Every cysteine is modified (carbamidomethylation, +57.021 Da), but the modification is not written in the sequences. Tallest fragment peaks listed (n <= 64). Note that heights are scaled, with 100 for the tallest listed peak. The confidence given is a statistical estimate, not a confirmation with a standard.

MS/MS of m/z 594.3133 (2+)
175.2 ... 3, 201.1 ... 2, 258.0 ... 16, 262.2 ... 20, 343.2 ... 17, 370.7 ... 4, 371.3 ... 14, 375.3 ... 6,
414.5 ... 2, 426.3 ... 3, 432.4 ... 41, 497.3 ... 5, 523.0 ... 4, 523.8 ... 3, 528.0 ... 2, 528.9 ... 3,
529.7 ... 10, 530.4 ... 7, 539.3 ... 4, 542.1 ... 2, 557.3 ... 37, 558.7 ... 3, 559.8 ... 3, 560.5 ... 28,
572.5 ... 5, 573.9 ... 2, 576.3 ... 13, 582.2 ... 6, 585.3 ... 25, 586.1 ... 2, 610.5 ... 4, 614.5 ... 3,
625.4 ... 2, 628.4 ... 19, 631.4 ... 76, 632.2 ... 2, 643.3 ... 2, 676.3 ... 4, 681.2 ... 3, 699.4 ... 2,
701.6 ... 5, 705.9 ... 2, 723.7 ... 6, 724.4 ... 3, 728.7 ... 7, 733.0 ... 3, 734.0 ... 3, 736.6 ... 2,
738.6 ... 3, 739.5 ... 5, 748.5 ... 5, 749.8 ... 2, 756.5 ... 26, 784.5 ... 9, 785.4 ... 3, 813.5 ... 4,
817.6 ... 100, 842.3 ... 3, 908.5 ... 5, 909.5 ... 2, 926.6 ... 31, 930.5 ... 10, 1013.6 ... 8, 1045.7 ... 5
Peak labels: 175.2: y1 | 262.2: y2 | 375.3: y3 | 432.4: y4 | 560.5: y5 | 631.4: y6 | 817.6: y7 | 930.5: y8 | 1045.7: y9 | 371.3: b4 | 557.3: b5 | 628.4: b6 | 756.5: b7 | 813.5: b8 | 926.6: b9 | 1013.6: b10 | 539.3: b5-18 | 610.5: b6-18 | 739.5: b7-17 | 908.5: b9-18 | 343.2: a4 | 585.3: prec-18(2+)
Best hit: AADIWAQGISR
Est. probability: 0.99
Molecular formula: C52H82N16O16; Bond coverage: 9 of 10; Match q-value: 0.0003; Observed mass: 1186.612 Da

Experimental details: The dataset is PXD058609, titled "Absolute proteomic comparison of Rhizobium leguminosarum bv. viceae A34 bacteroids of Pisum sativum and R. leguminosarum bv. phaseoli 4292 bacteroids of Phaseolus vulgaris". Sample conditions: material: root nodule bacteroids. Proteolysis: trypsin. Instrument: LTQ Orbitrap (fragmentation by CID). Fragment m/z values are accurate only to about 0.5.